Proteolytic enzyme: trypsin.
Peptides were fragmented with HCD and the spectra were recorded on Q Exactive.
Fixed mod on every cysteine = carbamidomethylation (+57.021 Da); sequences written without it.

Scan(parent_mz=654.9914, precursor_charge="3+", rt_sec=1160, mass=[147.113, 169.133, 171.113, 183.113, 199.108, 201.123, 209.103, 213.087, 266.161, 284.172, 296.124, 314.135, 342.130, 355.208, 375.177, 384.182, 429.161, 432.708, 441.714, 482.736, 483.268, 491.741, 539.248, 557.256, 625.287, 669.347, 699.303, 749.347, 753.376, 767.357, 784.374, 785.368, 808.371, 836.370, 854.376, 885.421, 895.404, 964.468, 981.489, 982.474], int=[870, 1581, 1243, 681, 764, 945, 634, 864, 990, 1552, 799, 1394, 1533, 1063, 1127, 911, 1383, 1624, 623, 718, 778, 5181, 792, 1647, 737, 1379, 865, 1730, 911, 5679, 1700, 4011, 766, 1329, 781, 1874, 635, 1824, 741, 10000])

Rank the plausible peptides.
EVKPDESPVPTDWQAHK
Probability: 0.99
Could also be: none found

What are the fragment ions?
147.113 y1 +K
284.172 y2 +H
355.208 y3 +A
483.268 y4 +Q
669.347 y5 +W
784.374 y6 +D
885.421 y7 +T
982.474 y8 +P
491.741 y8++
785.368 b7
441.714 b8++ +P
981.489 b9 +V
266.161 y2-H2O
767.357 b7-H2O
384.182 b7-H2O++
432.708 b8-H2O++
964.468 b9-NH3
482.736 b9-NH3++
201.123 a2
171.113 int. PT-CO
199.108 int. PT
209.103 int. AH
213.087 int. PD
296.124 int. ESP-H2O
314.135 int. ESP
342.130 int. PDE
429.161 int. PDES
625.287 int. PDESPV

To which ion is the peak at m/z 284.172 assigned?
The peak at m/z 284.172 is y2: the last 2 residues (HK), charge 1+.

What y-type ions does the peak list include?
y1, y2, y3, y4, y5, y6, y7 and y8.

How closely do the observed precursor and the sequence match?
The calculated value is m/z 654.9900, and the resulting error is +2.1 ppm.

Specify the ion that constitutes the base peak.
The ion at m/z 982.474 is y8, corresponding to the last 8 residues (PTDWQAHK), charge 1+.